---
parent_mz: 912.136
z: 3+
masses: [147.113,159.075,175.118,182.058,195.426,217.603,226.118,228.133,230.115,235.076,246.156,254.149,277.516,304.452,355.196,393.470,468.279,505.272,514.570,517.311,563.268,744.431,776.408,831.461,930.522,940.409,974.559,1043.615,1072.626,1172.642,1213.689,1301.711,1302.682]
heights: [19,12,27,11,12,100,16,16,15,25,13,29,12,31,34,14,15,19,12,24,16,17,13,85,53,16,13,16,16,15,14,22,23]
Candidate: GTITIQDTGIGM[Oxidation]TQEELVSNLGTIAR
Confidence: 90%
Calculated mass: 2733.3855 Da | Protein match: Heat shock protein 75 kDa, mitochondrial (TRAP1, Q12931) | Location: 152-177
Interpreted peaks: 159.075 = b2+, 175.118 = y1+, 228.133 = internal NL, 246.156 = y2+, 254.149 = b3-H2O+, 355.196 = b4-H2O+, 468.279 = b5-H2O+, 517.311 = y5+, 744.431 = y7+, 831.461 = y8+, 930.522 = y9+, 1043.615 = y10+, 1172.642 = y11+, 1301.711 = y12+

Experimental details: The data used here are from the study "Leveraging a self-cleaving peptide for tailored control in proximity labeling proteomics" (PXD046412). Derived from Homo sapiens. Sample conditions: material: cells; extract: streptavidin pull-down of biotinylated proteins. Cleaved with trypsin. The data come from Q Exactive HF. Peaks come from MaxQuant's processed lists, in which most multiply charged fragments are given as 1+.